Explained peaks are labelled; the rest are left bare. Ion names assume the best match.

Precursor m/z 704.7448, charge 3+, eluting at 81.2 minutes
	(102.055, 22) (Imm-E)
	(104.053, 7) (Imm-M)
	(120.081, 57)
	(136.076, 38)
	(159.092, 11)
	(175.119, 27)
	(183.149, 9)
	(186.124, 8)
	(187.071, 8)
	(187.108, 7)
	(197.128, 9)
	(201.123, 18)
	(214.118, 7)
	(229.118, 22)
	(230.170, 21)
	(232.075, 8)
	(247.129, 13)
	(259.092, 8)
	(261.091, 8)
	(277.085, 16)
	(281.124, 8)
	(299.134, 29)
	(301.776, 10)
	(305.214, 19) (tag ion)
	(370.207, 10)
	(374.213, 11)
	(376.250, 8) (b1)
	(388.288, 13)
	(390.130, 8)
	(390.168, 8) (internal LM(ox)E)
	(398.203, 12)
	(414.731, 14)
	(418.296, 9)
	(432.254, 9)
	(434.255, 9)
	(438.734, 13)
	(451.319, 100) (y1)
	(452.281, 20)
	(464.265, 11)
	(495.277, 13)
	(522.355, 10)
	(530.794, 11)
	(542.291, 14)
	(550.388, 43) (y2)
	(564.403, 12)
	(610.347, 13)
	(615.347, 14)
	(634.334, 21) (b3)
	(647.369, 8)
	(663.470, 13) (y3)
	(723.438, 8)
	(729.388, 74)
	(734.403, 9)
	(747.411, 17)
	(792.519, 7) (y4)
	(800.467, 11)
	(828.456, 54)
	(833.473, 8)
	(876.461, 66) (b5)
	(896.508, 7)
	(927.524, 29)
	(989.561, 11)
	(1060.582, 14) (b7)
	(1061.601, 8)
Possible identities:
1. (tmtpro)-AEELEIALM(ox)EIVK(tmtpro) [very high, 99%]
PTMs: a TMTpro tag on the N-terminus, oxidation on M9 and a TMTpro tag on K13
Chemical formula: C82[13C]14H164N16[15N]4O29S
Intensity explained: 29%
Bond coverage: 8 of 12
Observed mass: 2111.213 Da
Residues the ladder does not order: L4-E5, I6-A7, L8-M9

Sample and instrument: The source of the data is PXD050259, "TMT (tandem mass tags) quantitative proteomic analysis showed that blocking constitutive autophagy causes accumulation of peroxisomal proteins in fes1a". The sample is from Arabidopsis thaliana. Experimental condition: material: seedlings; medium: MS solid medium. Enzymatic digestion was performed using trypsin. MS2 spectra: HCD, acquired on Q Exactive HF.